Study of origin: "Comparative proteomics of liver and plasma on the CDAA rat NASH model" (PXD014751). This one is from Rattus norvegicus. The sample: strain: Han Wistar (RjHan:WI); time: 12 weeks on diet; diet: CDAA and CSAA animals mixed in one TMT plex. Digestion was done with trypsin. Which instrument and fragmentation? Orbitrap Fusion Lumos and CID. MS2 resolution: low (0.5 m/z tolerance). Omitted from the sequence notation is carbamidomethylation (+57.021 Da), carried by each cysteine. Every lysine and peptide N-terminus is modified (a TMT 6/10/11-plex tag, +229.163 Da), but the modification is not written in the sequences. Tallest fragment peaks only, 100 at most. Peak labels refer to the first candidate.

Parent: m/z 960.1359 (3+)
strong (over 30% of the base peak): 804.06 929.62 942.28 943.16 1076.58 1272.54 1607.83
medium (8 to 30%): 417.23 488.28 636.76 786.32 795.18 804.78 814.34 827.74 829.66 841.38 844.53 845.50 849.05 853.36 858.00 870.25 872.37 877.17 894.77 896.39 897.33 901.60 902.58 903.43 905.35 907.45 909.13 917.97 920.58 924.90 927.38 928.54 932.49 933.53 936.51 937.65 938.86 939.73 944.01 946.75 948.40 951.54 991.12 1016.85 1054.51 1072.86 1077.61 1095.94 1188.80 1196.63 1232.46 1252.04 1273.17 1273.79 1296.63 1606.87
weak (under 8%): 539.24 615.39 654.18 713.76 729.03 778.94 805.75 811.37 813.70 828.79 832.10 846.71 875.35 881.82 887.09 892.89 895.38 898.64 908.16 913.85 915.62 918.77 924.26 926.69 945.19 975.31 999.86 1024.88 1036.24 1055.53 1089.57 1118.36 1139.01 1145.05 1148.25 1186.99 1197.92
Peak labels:
y3 417.23
y4 488.28
b12++ 729.03
y14++ 804.06
b6 814.34
y15++ 853.36
b7 929.62
b16-H2O++ 951.54
b8 1076.58
b8 13C 1077.61
y19++ 1089.57
y10 or y21++ 1188.80
b10 1272.54
y14 1606.87
Peptide candidates:
1. ESGPTLDM(ox)PVPSSFNDITQEAELR | very likely
PTMs: oxidation on M8
Formula: C120[13C]4H197N30[15N]O45S
Mass error: -1.6 ppm
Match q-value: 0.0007
Protein match: Beta-glucuronidase (Gusb, P06760)
Location: 70-93
Taxon: Rattus norvegicus
Order taken from the database: E1-T5, P11-S12, S13-E20, E22-R24